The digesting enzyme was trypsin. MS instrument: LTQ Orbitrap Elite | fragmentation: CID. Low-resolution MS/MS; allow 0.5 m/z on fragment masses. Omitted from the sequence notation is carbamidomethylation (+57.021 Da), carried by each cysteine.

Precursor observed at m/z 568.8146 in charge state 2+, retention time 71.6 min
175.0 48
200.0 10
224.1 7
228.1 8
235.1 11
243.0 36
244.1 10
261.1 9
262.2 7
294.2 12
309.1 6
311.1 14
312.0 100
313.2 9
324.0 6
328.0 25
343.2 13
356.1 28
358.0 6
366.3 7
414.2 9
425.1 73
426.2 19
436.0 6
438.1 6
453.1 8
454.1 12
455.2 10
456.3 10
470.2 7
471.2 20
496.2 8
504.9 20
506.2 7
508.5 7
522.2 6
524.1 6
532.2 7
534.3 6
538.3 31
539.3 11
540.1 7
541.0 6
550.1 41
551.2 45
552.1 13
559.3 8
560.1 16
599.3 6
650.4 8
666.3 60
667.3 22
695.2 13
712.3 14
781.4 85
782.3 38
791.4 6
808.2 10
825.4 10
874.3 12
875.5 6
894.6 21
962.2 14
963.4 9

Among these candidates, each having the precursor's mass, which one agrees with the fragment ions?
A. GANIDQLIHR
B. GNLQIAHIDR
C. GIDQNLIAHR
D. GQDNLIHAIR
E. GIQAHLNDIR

Candidate A.

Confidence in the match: confident, 99%
Assigned peaks:
mz,ion
175.0,y1
243.0,b3
312.0,y2
328.0,a4
356.1,b4
425.1,y3
426.2,y3+i
453.1,b5-18
454.1,b5-17
471.2,b5
504.9,y8^2
538.3,y4
539.3,y4+i
599.3,b6
666.3,y5
667.3,y5+i
695.2,b7-17
712.3,b7
781.4,y6
782.3,y6+i
808.2,b8-17
825.4,b8